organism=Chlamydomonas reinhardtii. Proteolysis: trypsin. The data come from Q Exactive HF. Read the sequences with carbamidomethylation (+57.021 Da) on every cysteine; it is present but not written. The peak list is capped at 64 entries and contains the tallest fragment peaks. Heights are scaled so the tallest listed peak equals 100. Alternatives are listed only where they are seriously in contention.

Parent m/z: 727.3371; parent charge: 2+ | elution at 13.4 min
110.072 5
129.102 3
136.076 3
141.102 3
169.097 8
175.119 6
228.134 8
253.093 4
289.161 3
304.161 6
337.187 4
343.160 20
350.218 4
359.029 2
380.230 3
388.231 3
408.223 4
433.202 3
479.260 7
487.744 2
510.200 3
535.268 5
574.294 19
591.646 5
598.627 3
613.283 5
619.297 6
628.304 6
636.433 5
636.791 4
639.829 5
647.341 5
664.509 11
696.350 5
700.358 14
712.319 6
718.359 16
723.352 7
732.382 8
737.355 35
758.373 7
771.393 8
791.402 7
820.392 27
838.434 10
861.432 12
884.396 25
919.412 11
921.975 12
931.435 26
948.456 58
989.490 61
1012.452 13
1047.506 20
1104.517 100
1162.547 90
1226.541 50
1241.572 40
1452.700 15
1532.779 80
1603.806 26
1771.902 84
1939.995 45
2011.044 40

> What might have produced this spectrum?
VQDVQM(+15.99)YGEVNR 99%

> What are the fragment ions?
136.08 imm. Y; 175.12 y1; 228.13 b2; 289.16 y2; 343.16 b3; 388.23 y3; 574.29 y5; 737.36 y6; 820.39 y7-CH4SO; 884.40 y7; 948.46 y8-CH4SO; 1012.45 y8; 1162.55 y10-CH4SO; 1226.54 y10
Likely co-fragmented peptide: APAPAPAAPTGPSSPTPGPRPER [z=3] - 169.10 b2; 304.16 y2; 337.19 b4; 408.22 b5; 1532.78 y15; 1771.90 y18; 1940.00 y20; 2011.04 y21